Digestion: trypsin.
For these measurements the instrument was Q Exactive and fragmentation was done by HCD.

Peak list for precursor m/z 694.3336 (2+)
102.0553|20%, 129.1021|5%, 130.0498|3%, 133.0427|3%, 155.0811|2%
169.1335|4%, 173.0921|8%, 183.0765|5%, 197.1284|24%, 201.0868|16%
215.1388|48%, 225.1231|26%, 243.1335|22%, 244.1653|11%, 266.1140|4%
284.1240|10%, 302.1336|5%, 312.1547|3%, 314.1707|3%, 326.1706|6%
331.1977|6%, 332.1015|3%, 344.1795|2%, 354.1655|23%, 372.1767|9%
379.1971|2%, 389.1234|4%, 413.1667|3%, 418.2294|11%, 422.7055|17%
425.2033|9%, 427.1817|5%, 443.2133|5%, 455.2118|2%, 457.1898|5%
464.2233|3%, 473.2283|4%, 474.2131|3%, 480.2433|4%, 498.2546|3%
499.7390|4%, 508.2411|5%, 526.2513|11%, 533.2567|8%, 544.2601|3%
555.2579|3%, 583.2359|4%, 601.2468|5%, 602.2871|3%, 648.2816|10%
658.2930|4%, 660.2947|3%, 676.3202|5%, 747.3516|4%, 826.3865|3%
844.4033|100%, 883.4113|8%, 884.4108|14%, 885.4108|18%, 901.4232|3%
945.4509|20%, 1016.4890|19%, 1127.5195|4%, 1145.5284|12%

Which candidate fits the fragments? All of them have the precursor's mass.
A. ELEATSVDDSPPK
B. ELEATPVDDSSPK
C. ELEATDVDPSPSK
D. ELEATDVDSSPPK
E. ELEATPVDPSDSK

B
b and y ions with a match: 13 for A, 16 for B, 12 for C, 11 for D and 13 for E.

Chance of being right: 99%
Peak assignments: 102.06 is a1 | 129.10 is y1-18 | 155.08 is internal AT-18 | 169.13 is internal PV-28 | 173.09 is internal AT | 183.08 is internal EA-18 | 197.13 is internal PV | 201.09 is internal EA | 215.14 is a2 | 225.12 is b2-18 | 243.13 is b2 | 244.17 is y2 | 284.12 is internal EAT-18 | 302.13 is internal EAT | 312.15 is internal PVD | 314.17 is y3-17 | 331.20 is y3 | 344.18 is a3 | 354.17 is b3-18 | 372.18 is b3 | 418.23 is y4 | 422.71 is y8^2 | 425.20 is b4-18 | 427.18 is internal PVDD | 443.21 is b4 | 464.22 is y9-18^2 | 473.23 is y9^2 | 499.74 is y10-18^2 | 526.25 is b5-18 | 533.26 is y5 | 544.26 is b5 | 601.25 is internal PVDDSS | 648.28 is y6 | 747.35 is y7 | 826.39 is y8-18 | 844.40 is y8 | 945.45 is y9 | 1016.49 is y10 | 1127.52 is y11-18 | 1145.53 is y11